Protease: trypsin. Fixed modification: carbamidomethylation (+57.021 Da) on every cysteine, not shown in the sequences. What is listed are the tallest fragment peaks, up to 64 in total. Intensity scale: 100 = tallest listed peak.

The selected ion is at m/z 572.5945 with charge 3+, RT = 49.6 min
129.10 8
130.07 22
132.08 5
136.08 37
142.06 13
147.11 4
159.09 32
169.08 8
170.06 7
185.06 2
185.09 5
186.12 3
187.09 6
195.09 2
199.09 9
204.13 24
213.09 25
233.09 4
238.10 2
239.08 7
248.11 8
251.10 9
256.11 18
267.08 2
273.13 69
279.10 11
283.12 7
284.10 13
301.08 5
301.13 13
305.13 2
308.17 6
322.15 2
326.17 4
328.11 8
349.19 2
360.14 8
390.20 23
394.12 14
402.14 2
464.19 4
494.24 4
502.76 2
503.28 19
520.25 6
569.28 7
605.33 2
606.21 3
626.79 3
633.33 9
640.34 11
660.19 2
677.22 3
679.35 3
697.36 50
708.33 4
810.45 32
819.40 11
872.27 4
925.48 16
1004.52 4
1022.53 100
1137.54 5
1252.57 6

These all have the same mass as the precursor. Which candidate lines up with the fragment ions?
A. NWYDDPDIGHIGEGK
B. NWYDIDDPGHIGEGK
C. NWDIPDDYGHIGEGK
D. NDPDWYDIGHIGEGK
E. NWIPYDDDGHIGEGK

A. Ion types: b and y; matched: 16 for A, 14 for B, 9 for C, 9 for D and 9 for E.

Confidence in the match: secure, 98%
Fragment assignments:
- 1022.53: y10
- 273.13: a2
- 697.36: y7
- 136.08: imm. Y
- 159.09: imm. W
- 810.45: y8
- 213.09: internal DP
- 204.13: y2
- 390.20: y4
- 503.28: y5
- 925.48: y9
- 394.12: internal YDD
- 301.13: b2
- 284.10: b2-NH3
- 640.34: y6
- 279.10: internal YD
- 633.33: internal PDIGHI
- 251.10: internal YD-CO
- 328.11: internal DDP
- 129.10: y1-H2O
- 283.12: b2-H2O
- 569.28: y11^2
- 308.17: internal IGH
- 520.25: internal PDIGH
- 187.09: y4-NH3^2
- 185.09: internal DP-CO
- 1137.54: y11
- 1004.52: y10-H2O
- 708.33: y13^2
- 464.19: b3
- 326.17: internal PDI
- 147.11: y1
- 679.35: y7-H2O
- 626.79: y12^2
- 186.12: y2-H2O
- 677.22: b5-NH3
- 195.09: internal GH
- 349.19: y7^2
- 502.76: y10-H2O^2